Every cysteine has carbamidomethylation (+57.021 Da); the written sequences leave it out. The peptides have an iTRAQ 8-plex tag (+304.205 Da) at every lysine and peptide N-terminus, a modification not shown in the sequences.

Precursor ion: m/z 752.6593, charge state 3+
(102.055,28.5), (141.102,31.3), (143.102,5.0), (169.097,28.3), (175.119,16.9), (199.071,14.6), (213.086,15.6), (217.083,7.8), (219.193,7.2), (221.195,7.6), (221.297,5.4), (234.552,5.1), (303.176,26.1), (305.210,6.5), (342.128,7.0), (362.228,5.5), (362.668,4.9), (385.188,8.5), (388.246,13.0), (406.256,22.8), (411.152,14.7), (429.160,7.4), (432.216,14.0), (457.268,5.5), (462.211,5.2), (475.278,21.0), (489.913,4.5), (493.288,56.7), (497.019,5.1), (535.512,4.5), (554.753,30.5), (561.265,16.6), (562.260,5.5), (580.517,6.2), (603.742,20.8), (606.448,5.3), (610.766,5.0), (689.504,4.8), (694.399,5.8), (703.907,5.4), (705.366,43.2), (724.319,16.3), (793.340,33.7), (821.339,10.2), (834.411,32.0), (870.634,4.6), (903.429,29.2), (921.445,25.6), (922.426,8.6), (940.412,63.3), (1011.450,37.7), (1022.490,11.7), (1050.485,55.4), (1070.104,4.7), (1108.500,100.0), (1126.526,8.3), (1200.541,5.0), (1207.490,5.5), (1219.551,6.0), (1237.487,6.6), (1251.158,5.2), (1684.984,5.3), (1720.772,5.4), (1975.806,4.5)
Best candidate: TSPDESEPAFS[Phospho]YEEQR (prob. 0.99)
Theoretical neutral mass: 2254.9574 Da
Precursor mass error: -0.6 ppm
Intensity explained: 80%
Backbone bonds with an ion: 11 of 15
Residues the ladder does not order: P3-D4, P8-S11
Peak assignments:
- y1, 175.119
- y2, 303.176
- y3, 432.216
- y4, 561.265
- y5, 724.319
- y5^2, 362.668
- y9^2, 603.742
- b1, 406.256
- b2, 493.288
- b4, 705.366
- b5, 834.411
- b6, 921.445
- b7, 1050.485
- y6-H3PO4, 793.340
- y7-H3PO4, 940.412
- y8-H3PO4, 1011.450
- y9-H3PO4, 1108.500
- y9-H3PO4^2, 554.753
- b2-H2O, 475.278
- b6-H2O, 903.429
- b9-H2O, 1200.541
- a7, 1022.490
- int. PA-CO, 141.102
- int. PA, 169.097
- int. ES-H2O, 199.071
- int. PD, 213.086
- int. ES, 217.083
- int. PDE, 342.128
- int. SPDE, 429.160
- imm(E), 102.055
- intact tag, 305.210
- y4 iso1, 562.260

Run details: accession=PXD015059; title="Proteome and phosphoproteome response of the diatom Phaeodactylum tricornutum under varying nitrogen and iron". Source organism: Phaeodactylum tricornutum. Recorded for this sample: material: cells; fraction: fraction 2. Spectra from LTQ Orbitrap Velos.